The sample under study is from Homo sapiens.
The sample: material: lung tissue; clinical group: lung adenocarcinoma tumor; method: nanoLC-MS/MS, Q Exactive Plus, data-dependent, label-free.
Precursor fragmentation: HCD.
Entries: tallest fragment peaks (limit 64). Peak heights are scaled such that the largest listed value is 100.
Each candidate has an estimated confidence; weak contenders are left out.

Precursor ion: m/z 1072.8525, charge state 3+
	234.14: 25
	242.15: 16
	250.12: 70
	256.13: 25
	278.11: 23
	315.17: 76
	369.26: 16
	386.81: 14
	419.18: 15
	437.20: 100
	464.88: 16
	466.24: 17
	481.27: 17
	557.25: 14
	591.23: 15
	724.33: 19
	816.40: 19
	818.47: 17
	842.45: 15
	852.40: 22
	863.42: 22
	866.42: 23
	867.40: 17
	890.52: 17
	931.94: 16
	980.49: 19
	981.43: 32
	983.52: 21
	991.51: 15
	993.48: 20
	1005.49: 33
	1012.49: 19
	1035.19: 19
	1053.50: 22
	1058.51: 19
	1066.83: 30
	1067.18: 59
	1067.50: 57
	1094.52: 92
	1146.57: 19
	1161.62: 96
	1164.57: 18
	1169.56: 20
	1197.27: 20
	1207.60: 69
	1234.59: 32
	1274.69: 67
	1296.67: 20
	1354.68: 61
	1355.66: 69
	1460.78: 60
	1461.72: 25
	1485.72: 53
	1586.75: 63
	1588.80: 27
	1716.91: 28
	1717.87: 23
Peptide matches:
- NYTNEKLQQLFNHTMFILEQEEYQR (90%)
PTMs: none
Molecular formula: C143H214N38O45S
Theoretical neutral mass: 3215.5346 Da
Error: +0.3 ppm
Explained intensity: 39%
Backbone bonds with an ion: 10 of 24
Residues the ladder does not order: N1-Y2, T3-L7, Q8-H13, E19-Q20, Y23-R25
Assignments: 250.12: a2 | 278.11: b2 | 466.24: y3 | 724.33: y5 | 863.42: b7 | 866.42: b14²⁺ | 931.94: b15²⁺ | 981.43: y7 | 1005.49: b16²⁺ | 1053.50: b17-NH3²⁺ | 1066.83: precursor-H2O³⁺ | 1067.18: precursor-NH3³⁺ | 1094.52: y8 | 1207.60: y9 | 1354.68: y10 | 1461.72: y23-NH3²⁺ | 1485.72: y11 | 1586.75: y12